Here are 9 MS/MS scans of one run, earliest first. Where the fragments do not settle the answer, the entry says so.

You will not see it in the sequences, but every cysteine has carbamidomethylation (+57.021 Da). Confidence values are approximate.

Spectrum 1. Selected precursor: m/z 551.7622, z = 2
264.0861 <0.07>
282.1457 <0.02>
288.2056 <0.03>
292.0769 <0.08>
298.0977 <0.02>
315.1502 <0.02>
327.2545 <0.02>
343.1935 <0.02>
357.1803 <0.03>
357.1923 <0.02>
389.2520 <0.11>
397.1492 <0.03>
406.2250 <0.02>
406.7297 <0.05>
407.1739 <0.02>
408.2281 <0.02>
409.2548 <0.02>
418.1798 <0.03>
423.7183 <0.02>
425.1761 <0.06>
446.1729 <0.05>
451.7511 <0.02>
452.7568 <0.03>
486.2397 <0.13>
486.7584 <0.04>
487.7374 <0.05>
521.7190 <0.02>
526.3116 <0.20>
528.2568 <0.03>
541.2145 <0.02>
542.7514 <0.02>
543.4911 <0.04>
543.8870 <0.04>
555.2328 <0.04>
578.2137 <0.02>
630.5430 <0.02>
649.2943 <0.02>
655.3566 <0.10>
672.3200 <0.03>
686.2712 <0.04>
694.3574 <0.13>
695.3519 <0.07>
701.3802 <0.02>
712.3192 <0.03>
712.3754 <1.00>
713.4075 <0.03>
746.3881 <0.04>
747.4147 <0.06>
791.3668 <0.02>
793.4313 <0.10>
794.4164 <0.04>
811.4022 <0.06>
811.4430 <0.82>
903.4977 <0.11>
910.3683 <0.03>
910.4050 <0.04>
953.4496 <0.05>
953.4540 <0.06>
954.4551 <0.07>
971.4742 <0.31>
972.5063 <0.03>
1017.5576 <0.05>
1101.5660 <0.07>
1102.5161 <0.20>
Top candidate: MCVGEHTLR [secure]
Ion assignments:
- a2+, 264.0861
- y2+, 288.2056
- b2+, 292.0769
- y3+, 389.2520
- y7++, 406.2250
- GEHT internal, 425.1761
- CVGE internal, 446.1729
- y8++, 486.2397
- y4+, 526.3116
- prec-H2O++, 542.7514
- y5+, 655.3566
- y6-H2O+, 694.3574
- y6-NH3+, 695.3519
- y6+, 712.3754
- y7-H2O+, 793.4313
- y7-NH3+, 794.4164
- y7+, 811.4430
- y8-H2O+, 953.4540
- y8-NH3+, 954.4551
- y8+, 971.4742
- prec+, 1102.5161

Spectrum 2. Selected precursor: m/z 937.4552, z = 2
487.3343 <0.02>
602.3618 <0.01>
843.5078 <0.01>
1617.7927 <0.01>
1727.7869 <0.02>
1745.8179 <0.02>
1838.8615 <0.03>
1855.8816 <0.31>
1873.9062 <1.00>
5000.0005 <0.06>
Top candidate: QQYEESHEQIDALRK [probable]
Ion assignments:
- y4+, 487.3343
- y5+, 602.3618
- y7+, 843.5078
- y13+, 1617.7927
- b14+, 1727.7869
- y14+, 1745.8179
- prec+, 1873.9062

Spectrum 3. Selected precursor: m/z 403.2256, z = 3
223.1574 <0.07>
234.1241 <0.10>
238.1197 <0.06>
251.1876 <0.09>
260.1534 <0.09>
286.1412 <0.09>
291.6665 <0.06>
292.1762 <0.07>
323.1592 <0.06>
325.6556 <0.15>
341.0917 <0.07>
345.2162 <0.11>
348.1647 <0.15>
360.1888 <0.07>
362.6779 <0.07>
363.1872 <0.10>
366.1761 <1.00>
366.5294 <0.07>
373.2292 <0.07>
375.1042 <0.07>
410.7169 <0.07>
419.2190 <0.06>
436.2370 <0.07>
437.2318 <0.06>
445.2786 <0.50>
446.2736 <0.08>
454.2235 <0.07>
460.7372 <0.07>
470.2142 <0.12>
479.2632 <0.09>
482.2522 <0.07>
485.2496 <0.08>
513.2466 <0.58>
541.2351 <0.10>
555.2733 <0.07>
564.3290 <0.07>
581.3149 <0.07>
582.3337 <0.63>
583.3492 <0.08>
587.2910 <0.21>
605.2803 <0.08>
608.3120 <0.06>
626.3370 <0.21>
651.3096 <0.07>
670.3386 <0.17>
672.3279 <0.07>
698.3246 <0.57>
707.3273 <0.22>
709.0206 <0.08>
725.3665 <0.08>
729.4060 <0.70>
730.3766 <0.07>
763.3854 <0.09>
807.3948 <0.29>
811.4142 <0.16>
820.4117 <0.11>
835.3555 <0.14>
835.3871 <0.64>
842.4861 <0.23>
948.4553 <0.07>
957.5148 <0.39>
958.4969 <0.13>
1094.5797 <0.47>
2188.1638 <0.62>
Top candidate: IHDIFHGQIK [secure]
Ion assignments:
- a2+, 223.1574
- y5++, 291.6665
- b3-H2O+, 348.1647
- b3+, 366.1761
- b7++, 410.7169
- y4+, 445.2786
- FHGQ internal, 470.2142
- b4+, 479.2632
- HDIF internal, 513.2466
- y5+, 582.3337
- b5-H2O+, 608.3120
- b5+, 626.3370
- y6+, 729.4060
- b6+, 763.3854
- b7+, 820.4117
- y7+, 842.4861
- b8+, 948.4553
- y8+, 957.5148
- y9+, 1094.5797

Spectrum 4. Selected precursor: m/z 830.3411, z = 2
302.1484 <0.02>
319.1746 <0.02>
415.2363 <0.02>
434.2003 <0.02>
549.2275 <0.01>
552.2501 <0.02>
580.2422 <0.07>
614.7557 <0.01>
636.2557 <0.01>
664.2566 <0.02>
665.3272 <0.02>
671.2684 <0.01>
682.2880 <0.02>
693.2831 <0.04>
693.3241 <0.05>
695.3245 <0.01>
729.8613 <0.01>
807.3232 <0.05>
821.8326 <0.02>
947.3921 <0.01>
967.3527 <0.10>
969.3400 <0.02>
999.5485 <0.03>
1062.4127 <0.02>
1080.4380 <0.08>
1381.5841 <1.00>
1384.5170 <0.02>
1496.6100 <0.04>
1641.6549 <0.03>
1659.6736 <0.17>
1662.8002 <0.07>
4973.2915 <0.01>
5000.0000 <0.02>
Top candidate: YDPGFICNGSDDSGR [secure]
Ion assignments:
- y3-NH3+, 302.1484
- y3+, 319.1746
- PGFI internal, 415.2363
- y4+, 434.2003
- y5+, 549.2275
- a5+, 552.2501
- b5+, 580.2422
- y6+, 636.2557
- a6+, 665.3272
- y13-H2O++, 682.2880
- y7+, 693.2831
- b6+, 693.3241
- y8+, 807.3232
- prec-NH3++, 821.8326
- y9+, 967.3527
- y10+, 1080.4380
- y13+, 1381.5841
- y14+, 1496.6100
- prec+, 1659.6736

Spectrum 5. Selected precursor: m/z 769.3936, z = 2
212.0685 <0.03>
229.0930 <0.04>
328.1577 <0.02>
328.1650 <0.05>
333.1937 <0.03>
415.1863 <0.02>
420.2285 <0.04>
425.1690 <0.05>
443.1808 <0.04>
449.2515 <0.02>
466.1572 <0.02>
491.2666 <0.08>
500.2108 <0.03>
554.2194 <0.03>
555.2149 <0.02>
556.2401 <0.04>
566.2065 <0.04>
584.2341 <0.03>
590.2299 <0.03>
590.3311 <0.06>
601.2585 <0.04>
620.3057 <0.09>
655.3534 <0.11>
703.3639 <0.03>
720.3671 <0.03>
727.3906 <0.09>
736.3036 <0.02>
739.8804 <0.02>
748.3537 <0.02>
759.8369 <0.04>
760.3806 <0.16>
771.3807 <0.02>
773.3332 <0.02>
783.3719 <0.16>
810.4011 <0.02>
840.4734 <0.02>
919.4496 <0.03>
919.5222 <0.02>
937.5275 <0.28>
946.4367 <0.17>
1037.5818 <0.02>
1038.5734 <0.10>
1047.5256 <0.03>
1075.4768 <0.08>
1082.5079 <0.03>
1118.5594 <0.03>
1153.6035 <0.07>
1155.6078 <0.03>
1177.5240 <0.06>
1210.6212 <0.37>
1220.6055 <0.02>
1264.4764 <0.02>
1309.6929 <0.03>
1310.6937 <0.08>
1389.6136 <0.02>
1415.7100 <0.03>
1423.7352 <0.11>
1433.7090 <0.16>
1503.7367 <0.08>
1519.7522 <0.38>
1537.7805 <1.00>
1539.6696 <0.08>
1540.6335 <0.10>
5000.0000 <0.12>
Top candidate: NNVGDTPLHVASWK [secure]
Ion assignments:
- b2-NH3+, 212.0685
- b2+, 229.0930
- b3+, 328.1650
- y2+, 333.1937
- y3+, 420.2285
- TPLH internal, 449.2515
- y4+, 491.2666
- b5+, 500.2108
- b6-NH3+, 584.2341
- y5+, 590.3311
- b6+, 601.2585
- y12++, 655.3534
- y13-H2O++, 703.3639
- y6+, 727.3906
- prec-H2O++, 760.3806
- y7+, 840.4734
- y8-H2O+, 919.5222
- y8+, 937.5275
- y9+, 1038.5734
- b10+, 1047.5256
- b11+, 1118.5594
- y10+, 1153.6035
- y11+, 1210.6212
- y12+, 1309.6929
- y13+, 1423.7352
- prec+, 1537.7805
Looks chimeric with: ETETEYYECALK [z=2] - b5+ 590.2299, y5+ 620.3057, y6+ 783.3719, y7+ 946.4367, y8+ 1075.4768

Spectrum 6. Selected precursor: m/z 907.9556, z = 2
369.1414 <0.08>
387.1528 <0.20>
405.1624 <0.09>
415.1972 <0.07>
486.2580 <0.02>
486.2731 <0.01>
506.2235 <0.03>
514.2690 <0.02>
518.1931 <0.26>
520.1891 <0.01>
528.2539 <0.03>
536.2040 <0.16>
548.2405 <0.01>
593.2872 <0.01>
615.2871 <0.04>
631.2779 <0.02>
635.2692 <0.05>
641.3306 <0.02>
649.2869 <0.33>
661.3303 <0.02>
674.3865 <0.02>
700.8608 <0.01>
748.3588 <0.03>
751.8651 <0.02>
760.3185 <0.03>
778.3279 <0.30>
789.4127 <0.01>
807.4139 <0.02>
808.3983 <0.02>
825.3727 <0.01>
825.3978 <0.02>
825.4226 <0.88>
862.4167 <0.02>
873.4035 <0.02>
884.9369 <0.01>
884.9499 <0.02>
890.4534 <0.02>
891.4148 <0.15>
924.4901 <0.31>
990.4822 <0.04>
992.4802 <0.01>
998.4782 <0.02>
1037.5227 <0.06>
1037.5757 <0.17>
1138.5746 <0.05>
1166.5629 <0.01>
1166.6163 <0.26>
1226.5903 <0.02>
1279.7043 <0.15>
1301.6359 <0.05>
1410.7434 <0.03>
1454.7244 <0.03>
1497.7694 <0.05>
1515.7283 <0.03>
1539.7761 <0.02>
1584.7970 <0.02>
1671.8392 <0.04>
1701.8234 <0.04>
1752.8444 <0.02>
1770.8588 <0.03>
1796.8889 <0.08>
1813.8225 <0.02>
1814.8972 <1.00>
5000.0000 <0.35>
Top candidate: LWDVYTFTDEEIKR [probable]
Ion assignments:
- b3+, 415.1972
- a4+, 486.2731
- b4+, 514.2690
- y5+, 674.3865
- y11++, 700.8608
- y6+, 789.4127
- y7+, 890.4534
- y8+, 1037.5227
- y9+, 1138.5746
- y10+, 1301.6359
- y12+, 1515.7283
- y13+, 1701.8234
- prec+, 1814.8972

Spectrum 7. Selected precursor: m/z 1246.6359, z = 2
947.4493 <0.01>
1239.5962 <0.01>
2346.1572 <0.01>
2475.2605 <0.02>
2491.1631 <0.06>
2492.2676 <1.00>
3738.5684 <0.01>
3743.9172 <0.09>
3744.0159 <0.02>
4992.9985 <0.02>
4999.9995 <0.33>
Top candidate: KTMTLEDQIVSANPVLEAYGNAK [uncertain]
Ion assignments:
- b8+, 947.4493
- b22+, 2346.1572
- prec+, 2492.2676

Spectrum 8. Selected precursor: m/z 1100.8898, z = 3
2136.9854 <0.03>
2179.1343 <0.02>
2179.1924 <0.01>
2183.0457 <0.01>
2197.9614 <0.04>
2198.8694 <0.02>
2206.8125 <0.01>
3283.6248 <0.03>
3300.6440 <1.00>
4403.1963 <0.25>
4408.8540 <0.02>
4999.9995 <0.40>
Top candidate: GLDIAQNGVHISSSKPAGEAFVAFANMDNALR [uncertain]
Ion assignments:
- b22+, 2179.1343
- y21+, 2183.0457
- prec+, 3300.6440

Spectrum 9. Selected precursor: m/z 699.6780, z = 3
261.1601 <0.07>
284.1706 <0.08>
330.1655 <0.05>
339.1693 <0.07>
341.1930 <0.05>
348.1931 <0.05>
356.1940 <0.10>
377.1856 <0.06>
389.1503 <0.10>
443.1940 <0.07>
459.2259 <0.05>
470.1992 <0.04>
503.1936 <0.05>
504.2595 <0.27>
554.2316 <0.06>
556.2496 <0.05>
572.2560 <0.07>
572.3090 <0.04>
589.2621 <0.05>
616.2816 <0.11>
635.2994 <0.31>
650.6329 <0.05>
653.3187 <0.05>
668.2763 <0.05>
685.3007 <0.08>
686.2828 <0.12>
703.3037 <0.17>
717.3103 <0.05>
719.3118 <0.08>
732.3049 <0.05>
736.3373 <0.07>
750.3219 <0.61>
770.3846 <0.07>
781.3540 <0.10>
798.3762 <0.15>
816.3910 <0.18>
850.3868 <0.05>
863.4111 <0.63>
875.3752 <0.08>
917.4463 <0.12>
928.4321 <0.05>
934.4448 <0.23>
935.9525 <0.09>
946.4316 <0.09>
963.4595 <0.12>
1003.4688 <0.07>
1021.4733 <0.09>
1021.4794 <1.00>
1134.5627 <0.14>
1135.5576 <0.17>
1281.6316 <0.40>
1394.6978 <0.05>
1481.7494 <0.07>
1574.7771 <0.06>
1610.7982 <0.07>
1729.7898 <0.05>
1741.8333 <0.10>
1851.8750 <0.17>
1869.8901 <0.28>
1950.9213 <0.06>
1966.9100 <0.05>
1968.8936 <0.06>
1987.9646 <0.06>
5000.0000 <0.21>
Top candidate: LNQMESIFLSALDMYGHK [secure]
Ion assignments:
- IF internal, 261.1601
- y2+, 284.1706
- ESI internal, 330.1655
- b3-NH3+, 339.1693
- y3+, 341.1930
- SIF internal, 348.1931
- b3+, 356.1940
- QME internal, 389.1503
- NQME internal, 503.1936
- y4+, 504.2595
- b5+, 616.2816
- y5+, 635.2994
- b6-H2O+, 685.3007
- b6-NH3+, 686.2828
- b6+, 703.3037
- y6-H2O+, 732.3049
- y6+, 750.3219
- b7-H2O+, 798.3762
- b7+, 816.3910
- y7+, 863.4111
- y8+, 934.4448
- b8-NH3+, 946.4316
- b8+, 963.4595
- y9-H2O+, 1003.4688
- y9+, 1021.4794
- y10+, 1134.5627
- y10+ iso1, 1135.5576
- y11+, 1281.6316
- y12+, 1394.6978
- y13+, 1481.7494
- y14+, 1610.7982
- y15+, 1741.8333
- y16-H2O+, 1851.8750
- y16+, 1869.8901
- b17+, 1950.9213
- y17-NH3+, 1966.9100

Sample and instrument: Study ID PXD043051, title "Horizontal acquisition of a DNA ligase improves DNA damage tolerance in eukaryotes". Origin (species): Adineta vaga. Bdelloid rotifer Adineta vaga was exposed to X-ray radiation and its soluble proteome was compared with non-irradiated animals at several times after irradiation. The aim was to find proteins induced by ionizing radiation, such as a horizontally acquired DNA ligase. Conditions of this sample: material: whole animal soluble protein extract. Proteins were proteolysed with trypsin. The instrument was timsTOF Pro.